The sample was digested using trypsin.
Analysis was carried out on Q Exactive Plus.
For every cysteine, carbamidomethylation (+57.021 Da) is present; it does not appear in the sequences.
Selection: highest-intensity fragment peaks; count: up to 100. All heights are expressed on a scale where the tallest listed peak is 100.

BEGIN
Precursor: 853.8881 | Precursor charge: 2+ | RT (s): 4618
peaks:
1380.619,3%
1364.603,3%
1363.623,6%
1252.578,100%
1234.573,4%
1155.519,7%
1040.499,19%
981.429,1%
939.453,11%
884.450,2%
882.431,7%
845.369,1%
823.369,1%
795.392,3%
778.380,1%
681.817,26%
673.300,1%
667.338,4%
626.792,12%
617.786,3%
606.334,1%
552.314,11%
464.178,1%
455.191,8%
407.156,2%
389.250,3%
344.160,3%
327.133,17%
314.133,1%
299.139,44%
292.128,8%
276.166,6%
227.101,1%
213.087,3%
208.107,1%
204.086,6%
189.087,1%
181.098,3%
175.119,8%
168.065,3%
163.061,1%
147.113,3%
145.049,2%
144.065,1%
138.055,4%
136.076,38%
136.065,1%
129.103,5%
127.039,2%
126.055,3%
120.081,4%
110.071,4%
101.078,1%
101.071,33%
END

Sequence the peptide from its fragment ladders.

For precursor m/z 853.8881 and charge 2+: neutral mass 1705.762 Da.

In the y series, reading runs from the C-terminus and begins at water plus a proton (19.018):
y1 175.119: +156.101 = R
y2 276.166: +101.047 = T
y3 389.250: +113.084 = L/I
y4 552.314: +163.064 = Y
y5 667.338: +115.024 = D
y6 795.392: +128.054 = Q
y7 882.431: +87.039 = S
y8 939.453: +57.022 = G
y9 1040.499: +101.046 = T
y10 1155.519: +115.020 = D
y11 1252.578: +97.059 = P
MH+ exceeds the last y ion by 454.19, corresponding to an unresolved gap

b series (read from the N-terminus; start 1.007, a proton):
b2 327.133: +326.126 = tentatively Y + Y
b3 455.191: +128.058 = Q

Putting the steps together: {326.126}QPDTGSQDYLTR. This is not a full sequence. L is written for L/I.

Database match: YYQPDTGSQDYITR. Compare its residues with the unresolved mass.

326.126: YY, 326.127 by calculation
Calculated mass 1705.758 Da; observed 1705.762 Da.

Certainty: confident
Ions assigned:
- 101.071: imm. Q
- 136.076: imm. Y
- 175.119: y1
- 213.087: int PD
- 276.166: y2
- 292.128: int YQ
- 299.139: a2
- 314.133: int PDT
- 327.133: b2
- 389.250: y3
- 407.156: int QDY
- 455.191: b3
- 552.314: y4
- 617.786: y11-H2O^2
- 626.792: y11^2
- 667.338: y5
- 681.817: y12-H2O^2
- 778.380: y6-NH3
- 795.392: y6
- 845.369: precursor-NH3^2
- 882.431: y7
- 939.453: y8
- 1040.499: y9
- 1155.519: y10
- 1234.573: y11-H2O
- 1252.578: y11
- 1363.623: y12-NH3